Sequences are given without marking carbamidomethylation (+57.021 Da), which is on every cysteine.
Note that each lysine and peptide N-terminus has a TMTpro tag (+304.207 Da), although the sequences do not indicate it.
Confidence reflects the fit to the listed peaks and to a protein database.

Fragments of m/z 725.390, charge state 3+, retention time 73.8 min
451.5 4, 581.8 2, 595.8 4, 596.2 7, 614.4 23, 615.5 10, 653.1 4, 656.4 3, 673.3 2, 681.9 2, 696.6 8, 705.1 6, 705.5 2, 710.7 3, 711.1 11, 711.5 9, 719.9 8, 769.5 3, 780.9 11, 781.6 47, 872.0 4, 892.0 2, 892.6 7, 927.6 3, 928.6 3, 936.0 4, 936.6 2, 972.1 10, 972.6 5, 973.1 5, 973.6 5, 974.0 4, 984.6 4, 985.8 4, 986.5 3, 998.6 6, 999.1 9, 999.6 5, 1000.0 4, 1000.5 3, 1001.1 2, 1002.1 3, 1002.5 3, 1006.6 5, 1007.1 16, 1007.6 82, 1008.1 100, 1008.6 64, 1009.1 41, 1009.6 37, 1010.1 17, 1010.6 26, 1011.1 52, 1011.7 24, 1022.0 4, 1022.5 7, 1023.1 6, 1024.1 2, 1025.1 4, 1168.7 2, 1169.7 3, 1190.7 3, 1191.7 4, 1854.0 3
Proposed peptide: SYTITGLQPGTDYK with a sodium ion in place of a proton (+21.982 Da); the site is not settled [low]
Peaks accounted for:
451.5 4 <y(1)>, 581.8 2 <?>, 595.8 4 <?>, 596.2 7 <?>, 614.4 23 <y(2)>, 615.5 10 <y(2) iso1>, 653.1 4 <?>, 656.4 3 <b(3)>, 673.3 2 <?>, 681.9 2 <?>, 696.6 8 <?>, 705.1 6 <?>, 705.5 2 <?>, 710.7 3 <?>, 711.1 11 <?>, 711.5 9 <?>, 719.9 8 <?>, 769.5 3 <b(4)>, 780.9 11 <b(12) 2+>, 781.6 47 <?>, 872.0 4 <?>, 892.0 2 <y(13) 2+>, 892.6 7 <?>, 927.6 3 <b(6)>, 928.6 3 <?>, 936.0 4 <?>, 936.6 2 <?>, 972.1 10 <?>, 972.6 5 <?>, 973.1 5 <?>, 973.6 5 <?>, 974.0 4 <?>, 984.6 4 <?>, 985.8 4 <?>, 986.5 3 <?>, 998.6 6 <?>, 999.1 9 <?>, 999.6 5 <?>, 1000.0 4 <?>, 1000.5 3 <?>, 1001.1 2 <?>, 1002.1 3 <?>, 1002.5 3 <?>, 1006.6 5 <y(6)>, 1007.1 16 <?>, 1007.6 82 <?>, 1008.1 100 <?>, 1008.6 64 <?>, 1009.1 41 <?>, 1009.6 37 <?>, 1010.1 17 <?>, 1010.6 26 <?>, 1011.1 52 <?>, 1011.7 24 <?>, 1022.0 4 <?>, 1022.5 7 <b(7)-H2O>, 1023.1 6 <?>, 1024.1 2 <?>, 1025.1 4 <?>, 1168.7 2 <b(8)>, 1169.7 3 <?>, 1190.7 3 <?>, 1191.7 4 <?>, 1854.0 3 <?>

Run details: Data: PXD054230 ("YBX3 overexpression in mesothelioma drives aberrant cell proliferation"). Organism(s): Homo sapiens. Experimental condition: material: cultured cells; extract: OOPS interface (RNA-bound proteins); mixed conditions: mesothelioma patient-derived cell lines 7T, 8T, 13T and healthy primary control cells. Proteolysis was carried out with trypsin. Fragmentation: CID; instrument: Orbitrap Fusion Lumos. Fragment masses are of low resolution, good to about 0.5 m/z.